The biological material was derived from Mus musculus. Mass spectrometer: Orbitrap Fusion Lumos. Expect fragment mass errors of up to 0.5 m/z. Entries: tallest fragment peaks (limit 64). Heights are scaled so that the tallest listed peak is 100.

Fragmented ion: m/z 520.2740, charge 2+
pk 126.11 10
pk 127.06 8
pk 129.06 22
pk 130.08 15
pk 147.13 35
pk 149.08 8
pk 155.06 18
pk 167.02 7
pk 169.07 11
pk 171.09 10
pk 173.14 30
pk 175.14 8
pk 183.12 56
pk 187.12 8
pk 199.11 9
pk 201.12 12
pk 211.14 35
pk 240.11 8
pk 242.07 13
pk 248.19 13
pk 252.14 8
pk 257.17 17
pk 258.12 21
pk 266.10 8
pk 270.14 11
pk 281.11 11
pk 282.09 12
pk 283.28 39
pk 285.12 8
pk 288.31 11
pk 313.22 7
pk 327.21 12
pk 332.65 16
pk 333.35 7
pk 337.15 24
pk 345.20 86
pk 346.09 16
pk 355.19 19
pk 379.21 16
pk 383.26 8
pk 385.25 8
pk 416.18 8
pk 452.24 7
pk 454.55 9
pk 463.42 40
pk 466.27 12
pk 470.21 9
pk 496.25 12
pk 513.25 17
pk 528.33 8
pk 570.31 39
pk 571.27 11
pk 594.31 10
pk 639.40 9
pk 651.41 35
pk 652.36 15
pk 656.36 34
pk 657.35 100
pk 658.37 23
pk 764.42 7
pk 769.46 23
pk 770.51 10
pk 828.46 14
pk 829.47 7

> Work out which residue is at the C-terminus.
K = lysine.

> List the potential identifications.
1. [Ammonia-loss]-QASISGPAPTK | 0.99

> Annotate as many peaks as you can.
129.06 (y(1)-H2O), 147.13 (y(1)), 155.06 (a(2)), 183.12 (b(2)), 242.07 (a(3)), 248.19 (y(2)), 252.14 (b(3)-H2O), 257.17 (y(5)++), 270.14 (b(3)), 327.21 (y(3)-H2O), 345.20 (y(3)), 355.19 (a(4)), 383.26 (b(4)), 416.18 (y(4)), 452.24 (b(5)-H2O), 470.21 (b(5)), 496.25 (y(5)-NH3), 513.25 (y(5)), 570.31 (y(6)), 571.27 (y(6) isotope), 657.35 (y(7)), 658.37 (y(7) isotope), 764.42 (a(9))

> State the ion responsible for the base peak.
m/z 657.35 is y(7): the last 7 residues (SGPAPTK), charge 1+.

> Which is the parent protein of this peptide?
Synapsin-1 (Syn1, O88935), residues 566 to 576.

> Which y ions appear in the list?
y1, y2, y3, y4, y5, y6 and y7.

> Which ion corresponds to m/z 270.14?
You are looking at b(3) at m/z 270.14, which corresponds to the first 3 residues (QAS), charge 1+.